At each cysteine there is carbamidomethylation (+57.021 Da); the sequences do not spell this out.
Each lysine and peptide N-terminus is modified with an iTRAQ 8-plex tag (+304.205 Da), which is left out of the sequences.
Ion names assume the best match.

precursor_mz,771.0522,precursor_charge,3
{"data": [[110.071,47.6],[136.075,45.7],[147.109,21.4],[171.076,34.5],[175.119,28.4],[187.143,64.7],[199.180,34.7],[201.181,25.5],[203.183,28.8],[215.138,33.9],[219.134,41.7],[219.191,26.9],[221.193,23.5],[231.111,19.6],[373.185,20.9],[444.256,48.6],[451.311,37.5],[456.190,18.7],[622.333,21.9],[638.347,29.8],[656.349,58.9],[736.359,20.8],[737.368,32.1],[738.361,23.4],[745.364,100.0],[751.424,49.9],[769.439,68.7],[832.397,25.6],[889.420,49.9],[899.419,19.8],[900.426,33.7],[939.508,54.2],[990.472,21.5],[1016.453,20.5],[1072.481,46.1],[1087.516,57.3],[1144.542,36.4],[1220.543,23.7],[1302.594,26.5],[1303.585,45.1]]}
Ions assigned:
745.36  y7
769.44  b4
656.35  b3
1087.52  y11
939.51  b6
889.42  y9
751.42  b4-H2O
444.26  y4
136.08  imm(Y)
1144.54  y12
171.08  int. P(+15.99)G
638.35  b3-H2O
175.12  y1
832.40  y8
990.47  y10
373.19  y7²⁺
456.19  int. P(+15.99)GPMG
Proposed peptides:
  TYSLP(+15.99)GPMGPTGSP(+15.99)GMP(+15.99)GVR	0.60
  TYSLP(+15.99)GPMGPTGSPGM(+15.99)P(+15.99)GVR	0.15
Localization is not certain.
Precursor neutral mass: 2310.135 Da

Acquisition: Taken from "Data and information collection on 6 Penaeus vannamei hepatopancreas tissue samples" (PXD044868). Source organism: Penaeus vannamei. Conditions of this sample: material: hepatopancreas; treatment: white spot syndrome virus infection; time: 12 h post infection. The proteins were cleaved with trypsin. Mass spectrometer used: Q Exactive HF.